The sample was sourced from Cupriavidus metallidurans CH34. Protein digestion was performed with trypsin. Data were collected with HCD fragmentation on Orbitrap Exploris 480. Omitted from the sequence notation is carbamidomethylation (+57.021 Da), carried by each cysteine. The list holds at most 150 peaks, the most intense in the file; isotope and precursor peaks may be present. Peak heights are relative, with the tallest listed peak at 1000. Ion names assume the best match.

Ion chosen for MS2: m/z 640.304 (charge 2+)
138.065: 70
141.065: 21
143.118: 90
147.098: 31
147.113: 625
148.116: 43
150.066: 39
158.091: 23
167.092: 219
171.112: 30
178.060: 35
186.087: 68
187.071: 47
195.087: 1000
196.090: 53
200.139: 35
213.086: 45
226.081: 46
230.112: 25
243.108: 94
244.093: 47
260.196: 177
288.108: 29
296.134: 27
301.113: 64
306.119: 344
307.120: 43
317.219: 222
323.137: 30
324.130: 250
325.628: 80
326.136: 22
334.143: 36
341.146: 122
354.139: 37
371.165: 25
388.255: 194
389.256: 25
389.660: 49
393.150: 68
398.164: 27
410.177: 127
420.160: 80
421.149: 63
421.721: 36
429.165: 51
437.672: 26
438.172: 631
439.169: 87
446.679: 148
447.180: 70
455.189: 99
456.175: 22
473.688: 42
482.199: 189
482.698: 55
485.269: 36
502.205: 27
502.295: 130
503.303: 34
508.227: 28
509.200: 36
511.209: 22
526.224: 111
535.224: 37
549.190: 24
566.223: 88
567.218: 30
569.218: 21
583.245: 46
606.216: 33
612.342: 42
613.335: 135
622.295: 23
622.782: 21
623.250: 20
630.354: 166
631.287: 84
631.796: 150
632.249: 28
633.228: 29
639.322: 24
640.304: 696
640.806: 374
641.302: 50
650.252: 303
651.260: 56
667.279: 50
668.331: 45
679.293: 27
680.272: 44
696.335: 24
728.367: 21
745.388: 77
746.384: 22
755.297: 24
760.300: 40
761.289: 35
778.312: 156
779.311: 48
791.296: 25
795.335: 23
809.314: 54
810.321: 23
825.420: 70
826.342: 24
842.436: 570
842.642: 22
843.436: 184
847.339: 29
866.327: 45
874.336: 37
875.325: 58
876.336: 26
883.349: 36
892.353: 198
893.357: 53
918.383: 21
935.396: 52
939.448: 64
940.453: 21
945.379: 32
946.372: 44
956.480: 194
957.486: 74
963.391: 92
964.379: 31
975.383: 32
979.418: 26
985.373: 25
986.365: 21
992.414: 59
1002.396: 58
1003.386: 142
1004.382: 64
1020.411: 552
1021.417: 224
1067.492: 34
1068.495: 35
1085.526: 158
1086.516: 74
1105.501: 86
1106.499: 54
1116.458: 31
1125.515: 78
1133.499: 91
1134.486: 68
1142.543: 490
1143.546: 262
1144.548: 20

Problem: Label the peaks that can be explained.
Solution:
int(GI-CO) 143.118
y1 147.113
y1 13C 148.116
int(NA-CO) 158.091
a2 167.092
int(GI) 171.112
int(NA) 186.087
int(GE) 187.071
b2 195.087
b2 13C 196.090
int(PD) 213.086
int(EN-H2O) 226.081
int(QN) 243.108
int(EN) 244.093
y2 260.196
a3 296.134
int(GEN) 301.113
b3-H2O 306.119
b3-H2O 13C 307.120
y3 317.219
int(ENP-H2O) 323.137
b3 324.130
b6 2+ 325.628
int(ENP) 341.146
int(QNAG) 371.165
y4 388.255
y4 13C 389.256
b7 2+ 389.660
int(GENP) 398.164
a4 410.177
b4-H2O 420.160
b4-NH3 421.149
y8 2+ 421.721
b8-H2O 2+ 437.672
b4 438.172
b8 2+ 446.679
b8 2+ 13C 447.180
int(NPDQ) 455.189
int(ENPD) 456.175
b9-NH3 2+ 473.688
b9 2+ 482.199
b9 2+ 13C 482.698
y5-NH3 485.269
y5 502.295
y5 13C 503.303
int(PDQNA) 526.224
b5 535.224
int(PDQNAG) 583.245
y6-NH3 613.335
y6 630.354
precursor-NH3 2+ 631.796
b6-NH3 633.228
precursor 2+ 640.304
precursor 2+ 13C 640.806
precursor 2+ 13C2 641.302
b6 650.252
b6 13C 651.260
y7 745.388
b7-H2O 760.300
b7-NH3 761.289
b7 778.312
b7 13C 779.311
y8 842.436
y8 13C 843.436
b8-H2O 874.336
b8-NH3 875.325
b8-NH3 13C 876.336
b8 892.353
b8 13C 893.357
a9 935.396
y9-NH3 939.448
y9-NH3 13C 940.453
b9-H2O 945.379
b9-NH3 946.372
y9 956.480
y9 13C 957.486
b9 963.391
a10 992.414
b10-H2O 1002.396
b10-NH3 1003.386
b10-NH3 13C 1004.382
b10 1020.411
b10 13C 1021.417
y10-NH3 1068.495
y10 1085.526
a11 1105.501
a11 13C 1106.499
y11-NH3 1125.515
b11 1133.499
y11 1142.543
y11 13C 1143.546
y11 13C2 1144.548

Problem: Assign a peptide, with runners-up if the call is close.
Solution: HGENPDQNAGIK
Estimated confidence: very strong, 99%

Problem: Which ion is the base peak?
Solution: m/z 195.087 is due to b2, that is, the first 2 residues (HG), charge 1+.

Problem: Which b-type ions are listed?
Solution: b2, b3, b4, b5, b6, b7, b8, b9, b10 and b11.

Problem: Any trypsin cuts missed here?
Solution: The peptide contains none.